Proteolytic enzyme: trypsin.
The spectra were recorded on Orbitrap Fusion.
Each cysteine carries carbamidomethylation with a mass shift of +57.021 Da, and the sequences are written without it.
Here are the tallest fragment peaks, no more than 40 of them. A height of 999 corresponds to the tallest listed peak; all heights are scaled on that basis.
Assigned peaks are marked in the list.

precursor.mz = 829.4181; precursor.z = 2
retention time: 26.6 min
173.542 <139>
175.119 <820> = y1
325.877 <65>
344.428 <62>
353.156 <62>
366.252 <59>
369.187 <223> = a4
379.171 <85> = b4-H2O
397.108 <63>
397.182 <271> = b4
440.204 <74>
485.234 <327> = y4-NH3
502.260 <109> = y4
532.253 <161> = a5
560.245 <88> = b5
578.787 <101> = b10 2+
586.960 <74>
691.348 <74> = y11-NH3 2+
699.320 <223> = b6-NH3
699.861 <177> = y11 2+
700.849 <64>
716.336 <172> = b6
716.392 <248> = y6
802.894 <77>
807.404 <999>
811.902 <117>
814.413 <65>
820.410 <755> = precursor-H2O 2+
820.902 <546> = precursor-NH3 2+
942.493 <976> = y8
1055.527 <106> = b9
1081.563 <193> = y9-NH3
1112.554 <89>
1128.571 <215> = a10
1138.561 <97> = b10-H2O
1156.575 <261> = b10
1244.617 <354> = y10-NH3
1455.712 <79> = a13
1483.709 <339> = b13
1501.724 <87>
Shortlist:
1. ASTHYRPELTPTER [99%]
Modifications: none
Calculated mass: 1656.8220 Da
Precursor error: -0.2 ppm
Matched intensity: 77%
Backbone bonds with an ion: 8 of 13
Measured neutral mass: 1656.822 Da